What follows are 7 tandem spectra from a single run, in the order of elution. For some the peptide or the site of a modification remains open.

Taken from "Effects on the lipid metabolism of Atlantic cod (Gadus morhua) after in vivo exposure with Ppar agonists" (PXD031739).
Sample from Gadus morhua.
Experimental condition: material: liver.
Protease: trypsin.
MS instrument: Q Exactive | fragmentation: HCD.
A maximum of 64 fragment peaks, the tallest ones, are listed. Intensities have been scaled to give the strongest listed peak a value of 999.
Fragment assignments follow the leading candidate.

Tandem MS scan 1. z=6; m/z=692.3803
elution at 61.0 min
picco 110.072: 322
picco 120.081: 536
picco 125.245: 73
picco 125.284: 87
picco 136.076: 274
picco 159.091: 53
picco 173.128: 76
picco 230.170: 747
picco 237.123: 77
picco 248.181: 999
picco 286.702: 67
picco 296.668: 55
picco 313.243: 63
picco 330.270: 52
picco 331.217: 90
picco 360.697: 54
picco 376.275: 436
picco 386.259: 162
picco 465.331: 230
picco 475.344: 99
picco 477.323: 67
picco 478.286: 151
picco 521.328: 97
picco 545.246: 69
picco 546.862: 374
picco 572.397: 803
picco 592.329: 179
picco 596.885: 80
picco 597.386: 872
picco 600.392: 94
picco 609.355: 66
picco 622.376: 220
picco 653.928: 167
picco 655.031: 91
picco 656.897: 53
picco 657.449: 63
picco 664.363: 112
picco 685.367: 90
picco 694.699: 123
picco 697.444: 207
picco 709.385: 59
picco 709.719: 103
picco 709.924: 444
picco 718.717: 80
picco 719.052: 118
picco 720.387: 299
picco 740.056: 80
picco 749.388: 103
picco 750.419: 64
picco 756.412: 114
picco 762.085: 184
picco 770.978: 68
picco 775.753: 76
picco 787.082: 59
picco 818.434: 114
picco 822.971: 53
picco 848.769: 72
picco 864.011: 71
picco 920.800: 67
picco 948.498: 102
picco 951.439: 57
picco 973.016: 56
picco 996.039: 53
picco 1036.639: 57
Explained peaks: 597.386 y6++, 572.397 y3, 230.170 intact tag, 120.081 immonium F, 709.924 b8++, 376.275 y1, 546.862 y5++, 110.072 immonium H, 720.387 b4, 136.076 immonium Y, 465.331 y4++, 622.376 TYK(+229.16) internal, 697.444 y8++, 592.329 b3, 653.928 y7++, 478.286 b2, 948.498 b6, 475.344 y2, 521.328 YK(+229.16) internal, 600.392 EIK(+229.16) internal, 331.217 b1, 864.011 y11++, 770.978 y9++, 286.702 y3++, 822.971 b10++
Candidate peptides:
1. (+229.16)-TFNQVEIK(+229.16)PEM(+15.99)C(+57.02)GHYLGEFSITYK(+229.16)PVK(+229.16) at M+1 - 98%
Chemical formula: C179[13C]16H303N39[15N]4O51S2
Calculated monoisotopic mass: 4147.2298 Da

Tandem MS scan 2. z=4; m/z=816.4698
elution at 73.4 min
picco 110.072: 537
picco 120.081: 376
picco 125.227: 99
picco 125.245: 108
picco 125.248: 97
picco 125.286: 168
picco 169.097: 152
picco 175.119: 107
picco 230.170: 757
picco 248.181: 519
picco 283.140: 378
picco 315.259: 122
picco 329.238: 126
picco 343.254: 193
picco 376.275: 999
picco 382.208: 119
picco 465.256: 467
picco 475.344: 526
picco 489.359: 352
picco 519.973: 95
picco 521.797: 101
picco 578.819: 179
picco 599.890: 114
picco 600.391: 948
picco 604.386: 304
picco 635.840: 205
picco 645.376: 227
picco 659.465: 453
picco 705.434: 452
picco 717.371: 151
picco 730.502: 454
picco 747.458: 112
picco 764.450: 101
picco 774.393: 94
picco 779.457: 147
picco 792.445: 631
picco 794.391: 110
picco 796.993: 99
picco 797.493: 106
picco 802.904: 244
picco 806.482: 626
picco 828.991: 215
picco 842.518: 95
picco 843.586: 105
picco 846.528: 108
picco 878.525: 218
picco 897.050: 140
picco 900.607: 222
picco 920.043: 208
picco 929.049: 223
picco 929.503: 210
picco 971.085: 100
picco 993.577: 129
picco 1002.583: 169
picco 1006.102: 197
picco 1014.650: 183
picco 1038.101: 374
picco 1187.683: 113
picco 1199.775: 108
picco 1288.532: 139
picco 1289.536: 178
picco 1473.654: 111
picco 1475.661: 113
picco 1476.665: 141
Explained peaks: 376.275 y1, 600.391 b7++, 230.170 intact tag, 806.482 y5, 475.344 y2, 705.434 y4, 283.140 PAN internal, 120.081 immonium F, 1038.101 b15++, 604.386 y3, 929.049 b13++, 878.525 b12++, 828.991 b11++, 920.043 b13-H2O++, 1002.583 b14++, 779.457 b10++, 993.577 b14-H2O++, 329.238 b1, 382.208 PANV internal, 1187.683 y9, 1199.775 b7, 842.518 b6
Candidate peptides:
1. (+229.16)-VETGILK(+229.16)PNM(+15.99)VVTFAPANVTTEVK(+229.16) at M+1 - 55%
2. (+229.16)-VETGILK(+229.16)PNM(+15.99)VVTFAPAN(+0.98)VTTEVK(+229.16) - 35%

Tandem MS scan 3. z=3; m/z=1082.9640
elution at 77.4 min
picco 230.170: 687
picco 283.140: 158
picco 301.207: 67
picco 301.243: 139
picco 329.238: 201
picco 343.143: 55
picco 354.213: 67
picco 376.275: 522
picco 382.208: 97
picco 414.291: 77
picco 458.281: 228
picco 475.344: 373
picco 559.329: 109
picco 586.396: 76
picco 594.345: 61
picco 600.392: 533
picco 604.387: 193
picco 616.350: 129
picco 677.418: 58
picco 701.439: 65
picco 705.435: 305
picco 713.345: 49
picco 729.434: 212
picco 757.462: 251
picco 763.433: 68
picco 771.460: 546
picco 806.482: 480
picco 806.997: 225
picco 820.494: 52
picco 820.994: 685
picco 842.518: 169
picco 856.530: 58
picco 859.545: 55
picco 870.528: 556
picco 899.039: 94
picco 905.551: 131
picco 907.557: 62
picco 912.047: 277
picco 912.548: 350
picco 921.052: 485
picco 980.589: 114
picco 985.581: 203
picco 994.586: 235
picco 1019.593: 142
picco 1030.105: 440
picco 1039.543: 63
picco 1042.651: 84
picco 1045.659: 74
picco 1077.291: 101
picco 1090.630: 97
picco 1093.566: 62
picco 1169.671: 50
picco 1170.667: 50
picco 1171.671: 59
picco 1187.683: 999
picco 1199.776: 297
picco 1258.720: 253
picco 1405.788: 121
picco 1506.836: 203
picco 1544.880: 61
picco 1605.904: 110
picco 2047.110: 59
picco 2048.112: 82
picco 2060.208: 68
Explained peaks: 1187.683 y9, 230.170 intact tag, 820.994 b11++, 870.528 b12++, 771.460 b10++, 600.392 b7++, 376.275 y1, 921.052 b13++, 806.482 y5, 1030.105 b15++, 475.344 y2, 912.548 b13-H2O++ M+1, 705.435 y4, 1199.776 b7, 912.047 b13-H2O++, 1258.720 y10, 994.586 b14++, 458.281 b2, 729.434 b5, 1506.836 y12, 985.581 b14-H2O++, 329.238 b1, 604.387 y3, 842.518 b6, 283.140 PAN internal, 1019.593 y7, 301.243 a1, 905.551 y6, 616.350 b4, 1405.788 y11, 1605.904 y13, 559.329 b3, 382.208 PANV internal, 1090.630 y8, 2048.112 y17 M+1, 701.439 a5, 594.345 y9++, 1171.671 y9-NH3 M+1, 2047.110 y17, 343.143 PNM internal, 1170.667 y9-NH3, 1169.671 y9-H2O
Candidate peptides:
1. (+229.16)-VETGILK(+229.16)PNMVVTFAPANVTTEVK(+229.16) at M+1 - 99%
Chemical formula: C139[13C]12H252N31[15N]3O41S
Calculated monoisotopic mass: 3244.8714 Da

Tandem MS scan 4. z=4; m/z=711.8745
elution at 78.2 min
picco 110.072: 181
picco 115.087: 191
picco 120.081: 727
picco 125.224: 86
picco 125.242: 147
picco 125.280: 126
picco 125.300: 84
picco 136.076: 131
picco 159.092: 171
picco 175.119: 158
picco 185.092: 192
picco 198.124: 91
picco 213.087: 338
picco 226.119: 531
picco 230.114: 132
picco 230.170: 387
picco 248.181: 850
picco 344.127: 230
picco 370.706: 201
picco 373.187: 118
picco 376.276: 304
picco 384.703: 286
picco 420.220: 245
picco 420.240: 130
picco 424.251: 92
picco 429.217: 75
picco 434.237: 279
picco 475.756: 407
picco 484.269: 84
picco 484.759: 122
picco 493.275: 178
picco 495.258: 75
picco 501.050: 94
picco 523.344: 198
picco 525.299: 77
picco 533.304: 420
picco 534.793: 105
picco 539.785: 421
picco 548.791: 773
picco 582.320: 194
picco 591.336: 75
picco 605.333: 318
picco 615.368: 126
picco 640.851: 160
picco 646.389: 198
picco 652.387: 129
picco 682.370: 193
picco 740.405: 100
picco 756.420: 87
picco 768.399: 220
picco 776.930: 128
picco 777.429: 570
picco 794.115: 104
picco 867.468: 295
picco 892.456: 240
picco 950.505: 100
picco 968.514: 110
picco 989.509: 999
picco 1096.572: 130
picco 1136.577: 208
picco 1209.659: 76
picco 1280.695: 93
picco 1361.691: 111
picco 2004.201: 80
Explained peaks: 989.509 y9, 548.791 b8++, 120.081 immonium F, 777.429 y7, 226.119 PQ internal, 539.785 b8-H2O++, 533.304 y5, 475.756 b7-H2O++, 230.170 intact tag, 213.087 PD internal, 605.333 b9++, 867.468 b6, 384.703 b5++, 434.237 b6++, 420.220 y4, 892.456 y8, 344.127 PDM internal, 768.399 b5, 1136.577 y10, 646.389 y6, 582.320 b4, 682.370 b11-H2O++, 185.092 PD-CO internal, 110.072 immonium H, 159.092 immonium W, 640.851 b10++, 175.119 y1, 230.114 TQ internal, 1096.572 b8, 484.759 b7++, 373.187 PQF internal, 1361.691 y12, 968.514 b7, 950.505 b7-H2O, 740.405 a5, 1280.695 b10, 424.251 b2, 198.124 PQ-CO internal, 525.299 b3, 1209.659 b9, 495.258 y9++
Candidate peptides:
1. (+229.16)-GHTGWVTQIATTPQFPDMILSASR at M+1 - 99%
Chemical formula: C124[13C]4H200N33[15N]O37S
Calculated monoisotopic mass: 2842.4639 Da

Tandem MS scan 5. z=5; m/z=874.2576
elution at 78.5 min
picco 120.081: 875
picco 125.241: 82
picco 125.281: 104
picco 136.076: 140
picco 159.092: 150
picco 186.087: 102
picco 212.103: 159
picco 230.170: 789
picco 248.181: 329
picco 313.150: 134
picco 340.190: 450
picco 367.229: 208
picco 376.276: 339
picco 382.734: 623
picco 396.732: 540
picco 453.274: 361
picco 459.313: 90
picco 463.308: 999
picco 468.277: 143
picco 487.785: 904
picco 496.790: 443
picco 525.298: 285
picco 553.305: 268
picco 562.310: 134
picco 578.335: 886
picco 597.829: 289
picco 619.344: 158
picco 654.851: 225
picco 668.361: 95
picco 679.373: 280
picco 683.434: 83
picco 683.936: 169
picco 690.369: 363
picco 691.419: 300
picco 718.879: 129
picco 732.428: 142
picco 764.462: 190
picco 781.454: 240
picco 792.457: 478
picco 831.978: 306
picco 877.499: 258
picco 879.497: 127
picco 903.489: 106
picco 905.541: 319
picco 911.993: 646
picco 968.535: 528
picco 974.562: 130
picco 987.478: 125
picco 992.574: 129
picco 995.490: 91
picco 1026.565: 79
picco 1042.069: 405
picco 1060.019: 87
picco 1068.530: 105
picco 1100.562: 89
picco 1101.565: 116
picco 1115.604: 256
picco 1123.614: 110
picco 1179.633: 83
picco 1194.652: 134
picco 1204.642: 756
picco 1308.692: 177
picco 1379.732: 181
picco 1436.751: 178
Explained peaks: 463.308 y2, 487.785 b8-H2O++, 578.335 y3, 120.081 immonium F, 230.170 intact tag, 1204.642 y8, 911.993 y11++, 396.732 b6++, 968.535 y12++, 792.457 b6, 340.190 b5++, 496.790 b8++, 1042.069 y13++, 690.369 b12++, 453.274 b7++, 376.276 y1, 905.541 b7, 831.978 y10++, 691.419 y4, 597.829 b10++, 525.298 b3, 679.373 b5, 553.305 b9-H2O++, 877.499 y5, 1115.604 y14++, 781.454 y9++, 654.851 b11++, 367.229 b1, 764.462 a6, 1379.732 b12, 1436.751 b13, 1308.692 b11, 212.103 PN internal, 619.344 C(+57.02)TK(+229.16) internal, 159.092 immonium W, 468.277 b2, 732.428 LC(+57.02)TK(+229.16) internal, 562.310 b9++, 1194.652 b10, 313.150 PNT internal, 974.562 b8-H2O, 718.879 b13++, 992.574 b8, 1123.614 b9, 186.087 AN internal, 995.490 b19-NH3++, 459.313 TK(+229.16) internal, 1179.633 y15++
Candidate peptides:
1. (+229.16)-HTGPGILSMANAGPNTNGSQFFLC(+57.02)TK(+229.16)PTEWLDSK(+229.16) at M+3 - 65%
2. (+229.16)-HTGPGILSMANAGPNTN(+0.98)GSQFFLC(+57.02)TK(+229.16)PTEWLDSK(+229.16) at M+2 - 25%

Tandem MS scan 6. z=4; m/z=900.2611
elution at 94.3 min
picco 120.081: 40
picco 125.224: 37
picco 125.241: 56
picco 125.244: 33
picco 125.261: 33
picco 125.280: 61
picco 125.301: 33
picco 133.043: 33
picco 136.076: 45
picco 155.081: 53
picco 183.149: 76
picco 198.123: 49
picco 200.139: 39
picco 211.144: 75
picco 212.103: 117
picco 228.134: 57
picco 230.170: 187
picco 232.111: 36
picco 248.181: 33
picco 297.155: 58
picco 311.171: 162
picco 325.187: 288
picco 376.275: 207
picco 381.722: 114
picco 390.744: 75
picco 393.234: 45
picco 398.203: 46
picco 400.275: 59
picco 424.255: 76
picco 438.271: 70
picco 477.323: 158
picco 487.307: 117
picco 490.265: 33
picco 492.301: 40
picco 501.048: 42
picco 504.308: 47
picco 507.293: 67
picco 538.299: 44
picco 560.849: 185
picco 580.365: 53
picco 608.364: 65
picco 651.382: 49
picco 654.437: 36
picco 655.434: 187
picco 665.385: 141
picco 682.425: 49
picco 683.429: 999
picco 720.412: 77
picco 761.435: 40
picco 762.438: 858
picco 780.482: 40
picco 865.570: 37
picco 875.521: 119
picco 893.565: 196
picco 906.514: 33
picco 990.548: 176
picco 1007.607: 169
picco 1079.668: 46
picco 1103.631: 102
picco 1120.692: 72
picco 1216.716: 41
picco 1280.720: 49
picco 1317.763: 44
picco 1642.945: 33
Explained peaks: 683.429 b5, 762.438 y5, 325.187 PIN internal, 376.275 y1, 893.565 b7, 230.170 intact tag, 655.434 a5, 990.548 y7, 1007.607 b8, 311.171 PNV internal, 477.323 y2, 665.385 y4, 875.521 y6, 212.103 PN internal, 487.307 b3, 381.722 y5++, 1103.631 y8, 183.149 PI-CO internal, 424.255 VPIN internal, 211.144 PI internal, 1120.692 b9, 438.271 PINL internal, 608.364 y3, 400.275 b2, 228.134 IN internal, 155.081 PG internal, 1280.720 b10, 651.382 PNVLNL internal, 398.203 SPNV internal, 136.076 immonium Y, 538.299 PNVLN internal, 1317.763 y10, 1216.716 y9, 780.482 b6, 200.139 IN-CO internal, 865.570 a7, 133.043 immonium C(cam)
Candidate peptides:
1. (+229.16)-GISPVPINLC(+57.02)VYSPNVLNLTLIDLPGMTK(+229.16) at M+1 - 95%
Chemical formula: C158[13C]8H276N36[15N]2O45S2
Calculated monoisotopic mass: 3596.0127 Da

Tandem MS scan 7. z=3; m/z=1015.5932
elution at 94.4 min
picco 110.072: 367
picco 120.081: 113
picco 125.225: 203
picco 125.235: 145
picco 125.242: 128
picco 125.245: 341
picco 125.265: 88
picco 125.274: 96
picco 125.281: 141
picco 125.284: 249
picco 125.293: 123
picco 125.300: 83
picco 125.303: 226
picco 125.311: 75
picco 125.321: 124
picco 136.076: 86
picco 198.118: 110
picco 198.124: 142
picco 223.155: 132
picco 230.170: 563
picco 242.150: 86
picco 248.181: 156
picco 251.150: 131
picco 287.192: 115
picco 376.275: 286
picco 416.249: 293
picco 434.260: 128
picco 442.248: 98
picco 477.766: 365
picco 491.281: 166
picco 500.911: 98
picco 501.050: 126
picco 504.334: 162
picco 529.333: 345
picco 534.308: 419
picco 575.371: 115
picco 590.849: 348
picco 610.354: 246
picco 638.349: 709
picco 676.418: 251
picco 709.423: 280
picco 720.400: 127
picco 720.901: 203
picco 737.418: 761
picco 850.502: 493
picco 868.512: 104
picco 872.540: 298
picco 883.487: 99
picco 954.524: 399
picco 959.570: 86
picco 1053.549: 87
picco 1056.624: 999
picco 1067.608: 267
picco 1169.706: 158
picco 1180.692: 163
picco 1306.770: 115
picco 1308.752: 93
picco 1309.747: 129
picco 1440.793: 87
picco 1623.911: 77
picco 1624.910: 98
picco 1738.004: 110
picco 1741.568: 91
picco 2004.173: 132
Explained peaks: 1056.624 y8, 230.170 intact tag, 954.524 b7, 110.072 immonium H, 529.333 b2, 872.540 y6, 416.249 b1, 376.275 y1, 1067.608 b8, 676.418 y4, 1180.692 b9, 504.334 y2, 1169.706 y9, 1309.747 b10 M+1, 1306.770 y10, 575.371 y3, 883.487 b6, 1624.910 b13 M+1, 1308.752 b10, 959.570 y7, 1623.911 b13
Candidate peptides:
1. (+229.16)-WLPAGEALLQMIAIHLPSPVTAQK(+229.16) at M+2 - 99%
Chemical formula: C136[13C]8H234N32[15N]2O35S
Calculated monoisotopic mass: 3041.7506 Da